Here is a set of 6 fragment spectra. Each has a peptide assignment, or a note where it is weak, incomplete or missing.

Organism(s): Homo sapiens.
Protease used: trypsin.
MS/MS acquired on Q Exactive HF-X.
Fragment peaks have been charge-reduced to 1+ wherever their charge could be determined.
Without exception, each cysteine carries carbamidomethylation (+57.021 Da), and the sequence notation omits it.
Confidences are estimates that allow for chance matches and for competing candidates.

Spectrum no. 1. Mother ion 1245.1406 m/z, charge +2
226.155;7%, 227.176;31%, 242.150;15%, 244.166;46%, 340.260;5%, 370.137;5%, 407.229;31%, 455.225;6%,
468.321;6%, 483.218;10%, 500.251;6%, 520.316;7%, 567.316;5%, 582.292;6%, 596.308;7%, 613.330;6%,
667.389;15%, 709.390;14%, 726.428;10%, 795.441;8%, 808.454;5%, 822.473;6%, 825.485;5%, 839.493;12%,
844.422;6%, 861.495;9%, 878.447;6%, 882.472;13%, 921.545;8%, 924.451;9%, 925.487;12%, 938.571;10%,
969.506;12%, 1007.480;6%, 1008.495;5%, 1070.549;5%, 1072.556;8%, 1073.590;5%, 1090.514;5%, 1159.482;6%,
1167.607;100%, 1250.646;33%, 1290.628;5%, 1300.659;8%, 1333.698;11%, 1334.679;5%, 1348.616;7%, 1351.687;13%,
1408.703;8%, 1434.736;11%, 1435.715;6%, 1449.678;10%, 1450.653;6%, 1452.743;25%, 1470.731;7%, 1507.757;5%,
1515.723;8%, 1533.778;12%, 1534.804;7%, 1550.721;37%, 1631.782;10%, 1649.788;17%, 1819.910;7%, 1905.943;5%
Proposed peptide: LIIQSNGLVTTT[Phospho]PTSSQFLYPK at M+1
Chance of being right: 99%
Modified residues: phosphorylation on T12
Monoisotopic mass: 2487.2662 Da
From protein: Transcription factor JunD (JUND, P17535)
Protein's organism: Homo sapiens
Neutral mass: 2488.267 Da (M+1 peak)
Fragment assignments: 226.155 y2-H2O | 227.176 b2 | 242.150 internal IQ | 244.166 y2 | 340.260 b3 | 407.229 y3 | 468.321 b4 | 520.316 y4 | 667.389 y5 | 709.390 b7-NH3 | 726.428 b7 | 795.441 y6 | 822.473 b8-NH3 | 839.493 b8 | 882.472 y7 | 921.545 b9-NH3 | 938.571 b9 | 969.506 y8 | 1070.549 y9 | 1167.607 y10 | 1250.646 y11-H3PO4 | 1348.616 y11 | 1351.687 y12-H3PO4 | 1449.678 y12 | 1452.743 y13-H3PO4 | 1550.721 y13 | 1631.782 y14-H2O | 1649.788 y14 | 1819.910 y16

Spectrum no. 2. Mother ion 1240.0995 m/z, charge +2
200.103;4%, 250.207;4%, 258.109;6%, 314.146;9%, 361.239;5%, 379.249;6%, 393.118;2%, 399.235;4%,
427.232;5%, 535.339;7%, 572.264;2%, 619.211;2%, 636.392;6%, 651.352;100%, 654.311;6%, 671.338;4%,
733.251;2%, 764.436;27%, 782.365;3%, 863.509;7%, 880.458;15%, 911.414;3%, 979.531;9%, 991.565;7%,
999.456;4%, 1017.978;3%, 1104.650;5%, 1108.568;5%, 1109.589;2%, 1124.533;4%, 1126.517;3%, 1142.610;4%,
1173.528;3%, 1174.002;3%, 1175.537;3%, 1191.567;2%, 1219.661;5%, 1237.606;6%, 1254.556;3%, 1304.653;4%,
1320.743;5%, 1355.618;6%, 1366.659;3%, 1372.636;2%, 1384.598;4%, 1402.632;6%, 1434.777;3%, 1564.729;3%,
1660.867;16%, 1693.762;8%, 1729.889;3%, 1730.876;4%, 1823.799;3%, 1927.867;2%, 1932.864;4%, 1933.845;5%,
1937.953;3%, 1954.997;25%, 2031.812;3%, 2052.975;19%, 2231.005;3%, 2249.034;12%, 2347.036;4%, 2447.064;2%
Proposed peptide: AQNLPQS[Phospho]PENTDLQVIPGSQTR[Label:13C(6)]
Chance of being right: 99%
Modified residues: phosphorylation on S7 and a heavy SILAC label on R22
Monoisotopic mass: 2478.1847 Da
Mass error: -0.1 ppm
From protein: Metal transporter CNNM3 (CNNM3, Q8NE01)
Protein's organism: Homo sapiens
Neutral mass: 2478.184 Da
Fragment assignments: 200.103 b2 | 314.146 b3 | 393.118 internal PQS[Phospho] | 399.235 a4 | 427.232 b4 | 619.211 internal PQS[Phospho]PE | 651.352 y6 | 764.436 y7 | 863.509 y8 | 991.565 y9 | 1017.978 y18-H2O++ | 1104.650 y10 | 1219.661 y11 | 1434.777 y13 | 1660.867 y15 | 1729.889 y16-H3PO4 | 1730.876 b16-H3PO4 | 1954.997 y18-H3PO4 | 2052.975 y18

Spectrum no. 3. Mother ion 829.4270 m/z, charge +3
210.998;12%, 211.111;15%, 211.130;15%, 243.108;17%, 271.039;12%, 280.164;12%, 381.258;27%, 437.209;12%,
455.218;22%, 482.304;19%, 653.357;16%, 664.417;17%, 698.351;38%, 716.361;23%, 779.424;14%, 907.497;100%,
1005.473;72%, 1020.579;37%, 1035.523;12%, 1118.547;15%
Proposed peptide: QLTEMLPSILNQLGADS[Phospho]LTSLR[Label:13C(6)]
Chance of being right: 90%
Modified residues: phosphorylation on S17 and a heavy SILAC label on R22
Monoisotopic mass: 2485.2595 Da
Mass error: -0.1 ppm
From protein: Transcription factor BTF3 (BTF3, P20290)
Protein's organism: Homo sapiens
Neutral mass: 2485.259 Da
Fragment assignments: 243.108 internal NQ | 381.258 y3 | 455.218 b4-NH3 | 482.304 y4 | 664.417 y6-H3PO4 | 698.351 b6-H2O | 716.361 b6 | 779.424 y7-H3PO4 | 907.497 y9-H3PO4 | 1005.473 y9 | 1020.579 y10-H3PO4 | 1118.547 y10

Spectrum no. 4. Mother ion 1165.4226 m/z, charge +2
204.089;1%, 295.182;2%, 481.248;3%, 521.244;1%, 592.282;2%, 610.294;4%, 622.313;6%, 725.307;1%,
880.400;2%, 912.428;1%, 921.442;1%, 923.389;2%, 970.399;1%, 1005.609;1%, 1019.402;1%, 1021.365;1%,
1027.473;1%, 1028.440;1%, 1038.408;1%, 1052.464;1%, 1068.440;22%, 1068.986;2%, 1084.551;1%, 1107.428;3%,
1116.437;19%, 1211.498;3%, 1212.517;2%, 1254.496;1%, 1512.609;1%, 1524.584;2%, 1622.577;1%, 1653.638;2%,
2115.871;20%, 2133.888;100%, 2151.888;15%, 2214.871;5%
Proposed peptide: R[Label:13C(6)]IACDEEFS[Phospho]DS[Phospho]EDEGEGGR[Label:13C(6)]
Chance of being right: 99%
Modified residues: a heavy SILAC label on R1, phosphorylation on S9, phosphorylation on S11 and a heavy SILAC label on R19
Monoisotopic mass: 2328.8282 Da
Mass error: +1.1 ppm
From protein: Histone deacetylase 2 (HDAC2, Q92769)
Protein's organism: Homo sapiens
Neutral mass: 2328.831 Da
Fragment assignments: 295.182 y3 | 481.248 y5 | 592.282 y6-H2O | 610.294 y6 | 622.313 b5 | 880.400 b7 | 923.389 y9-H3PO4 | 1021.365 y9 | 1027.473 b8 | 1038.408 y10-H3PO4 | 1116.437 precursor-H3PO4++ | 1622.577 b13-H3PO4

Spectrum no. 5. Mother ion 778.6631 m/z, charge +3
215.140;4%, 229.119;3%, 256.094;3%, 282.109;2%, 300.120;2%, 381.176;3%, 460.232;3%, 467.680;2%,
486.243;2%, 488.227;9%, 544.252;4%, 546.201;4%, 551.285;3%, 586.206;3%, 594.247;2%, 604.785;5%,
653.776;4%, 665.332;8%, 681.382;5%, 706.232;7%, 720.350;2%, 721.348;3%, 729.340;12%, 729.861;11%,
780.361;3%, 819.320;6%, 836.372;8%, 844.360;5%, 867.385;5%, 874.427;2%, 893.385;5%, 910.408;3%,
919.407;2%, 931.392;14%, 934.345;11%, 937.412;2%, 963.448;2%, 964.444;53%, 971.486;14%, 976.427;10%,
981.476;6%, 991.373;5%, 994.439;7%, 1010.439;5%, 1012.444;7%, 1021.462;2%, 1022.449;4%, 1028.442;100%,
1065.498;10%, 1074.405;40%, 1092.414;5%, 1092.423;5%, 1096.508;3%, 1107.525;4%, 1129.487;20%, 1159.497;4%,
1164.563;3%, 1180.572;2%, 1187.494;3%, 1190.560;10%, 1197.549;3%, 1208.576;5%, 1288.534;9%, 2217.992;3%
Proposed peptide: R[Label:13C(6)]S[Phospho]SECLDGTLTPSDGQSM[Oxidation]ER[Label:13C(6)]
Chance of being right: 55%
Other contenders: R[Label:13C(6)]SS[Phospho]ECLDGTLTPSDGQSM[Oxidation]ER[Label:13C(6)] (45%)
The peaks do not settle the modification site.
From protein: Vacuolar fusion protein MON1 homolog A (MON1A, Q86VX9)
Protein's organism: Homo sapiens
Neutral mass: 2332.967 Da
Fragment assignments (first sequence): 215.140 internal TL | 229.119 internal LD | 282.109 internal PSD-H2O | 300.120 internal PSD | 467.680 b7++ | 544.252 y4 | 546.201 b4 | 594.247 b10-H2O++ | 604.785 b11-H3PO4++ | 653.776 b11++ | 665.332 y6-CH4SO | 706.232 b5 | 721.348 b6-H3PO4 | 729.340 y6 | 780.361 y7-CH4SO | 819.320 b6 | 836.372 b7-H3PO4 | 844.360 y7 | 893.385 b8-H3PO4 | 931.392 y8 | 934.345 b7 | 964.444 y9-CH4SO | 991.373 b8 | 994.439 b9-H3PO4 | 1010.439 y9-H2O | 1028.442 y9 | 1065.498 y10-CH4SO | 1074.405 b9-H2O | 1092.414 b9 | 1107.525 b10-H3PO4 | 1129.487 y10 | 1187.494 b10-H2O | 1208.576 b11-H3PO4 | 1288.534 b11-H2O

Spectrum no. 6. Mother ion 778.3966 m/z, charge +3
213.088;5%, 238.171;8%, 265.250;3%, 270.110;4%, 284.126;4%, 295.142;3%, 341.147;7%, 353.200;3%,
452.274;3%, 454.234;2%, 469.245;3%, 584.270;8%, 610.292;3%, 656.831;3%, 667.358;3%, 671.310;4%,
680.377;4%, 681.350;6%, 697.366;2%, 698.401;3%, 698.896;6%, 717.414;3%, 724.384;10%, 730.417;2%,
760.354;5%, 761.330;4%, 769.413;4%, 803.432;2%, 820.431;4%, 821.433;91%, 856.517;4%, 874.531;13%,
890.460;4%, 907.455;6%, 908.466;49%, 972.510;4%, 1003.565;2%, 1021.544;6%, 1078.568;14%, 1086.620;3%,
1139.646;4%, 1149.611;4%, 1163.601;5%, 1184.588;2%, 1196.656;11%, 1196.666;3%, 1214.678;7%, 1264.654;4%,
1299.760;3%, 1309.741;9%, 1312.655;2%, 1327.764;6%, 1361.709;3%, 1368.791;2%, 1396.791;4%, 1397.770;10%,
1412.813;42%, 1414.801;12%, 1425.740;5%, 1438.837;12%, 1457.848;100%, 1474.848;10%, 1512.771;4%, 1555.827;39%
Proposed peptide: K[Label:2H(4)]K[Label:2H(4)]PGDASS[Phospho]LPDAGLSPGSQVDSK[Label:2H(4)]
Chance of being right: 50%
Other contenders: K[Label:2H(4)]K[Label:2H(4)]PGDAS[Phospho]SLPDAGLSPGSQVDSK[Label:2H(4)] (45%)
The peaks do not settle the modification site.
From protein: Unconventional myosin-IXb (MYO9B, Q13459)
Protein's organism: Homo sapiens
Neutral mass: 2332.168 Da
Fragment assignments (first sequence): 213.088 internal PD | 238.171 y2 | 265.250 b2 | 270.110 internal PGD | 284.126 internal PDA | 341.147 internal PGDA | 353.200 y3 | 452.274 y4 | 454.234 internal PDAGL | 469.245 internal PGSQV | 584.270 b11-NH3++ | 656.831 b13++ | 667.358 y6 | 681.350 y14++ | 724.384 y7 | 803.432 y8-H2O | 821.433 y8 | 874.531 b9-H3PO4 | 890.460 y9-H2O | 908.466 y9 | 972.510 b9 | 1021.544 y10 | 1078.568 y11 | 1086.620 b11-H3PO4 | 1149.611 y12 | 1184.588 b11 | 1214.678 b13-H3PO4 | 1264.654 y13 | 1312.655 b13 | 1327.764 b14-H3PO4 | 1361.709 y14 | 1414.801 b15-H3PO4 | 1425.740 b14 | 1512.771 b15